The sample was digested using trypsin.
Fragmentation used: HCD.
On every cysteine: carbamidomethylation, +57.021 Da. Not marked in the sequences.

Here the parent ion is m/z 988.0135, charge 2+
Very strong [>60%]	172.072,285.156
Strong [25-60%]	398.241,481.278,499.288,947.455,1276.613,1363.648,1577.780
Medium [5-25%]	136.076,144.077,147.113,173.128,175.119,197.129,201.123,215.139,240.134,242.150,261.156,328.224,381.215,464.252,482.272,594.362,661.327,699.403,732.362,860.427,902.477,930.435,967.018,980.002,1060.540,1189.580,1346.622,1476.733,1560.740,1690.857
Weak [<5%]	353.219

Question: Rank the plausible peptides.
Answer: [Carbamyl]-QLLTLSSELSQARDENK
Estimated confidence: firm, 99%

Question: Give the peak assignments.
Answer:
| m/z | ion |
|---|---|
| 147.113 | y1 |
| 261.156 | y2 |
| 661.327 | y5 |
| 732.362 | y6 |
| 860.427 | y7 |
| 947.455 | y8 |
| 1060.540 | y9 |
| 1189.580 | y10 |
| 1276.613 | y11 |
| 1363.648 | y12 |
| 1476.733 | y13 |
| 1577.780 | y14 |
| 1690.857 | y15 |
| 902.477 | y16^2 |
| 172.072 | b1 |
| 285.156 | b2 |
| 398.241 | b3 |
| 499.288 | b4 |
| 699.403 | b6 |
| 930.435 | y8-17 |
| 1346.622 | y12-17 |
| 1560.740 | y14-17 |
| 381.215 | b3-17 |
| 481.278 | b4-18 |
| 594.362 | b5-18 |
| 144.077 | a1 |
| 173.128 | internal LS-28 |
| 197.129 | internal LT-18 |
| 201.123 | internal LS |
| 215.139 | internal LT |
| 328.224 | internal LLT |

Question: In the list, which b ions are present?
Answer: b1, b2, b3, b4 and b6.

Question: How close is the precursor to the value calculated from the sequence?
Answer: Calculation gives m/z 988.0082, hence an error of +5.4 ppm.

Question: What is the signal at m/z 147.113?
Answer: Peak at m/z 147.113, assigned y1: the last residue (K), charge 1+.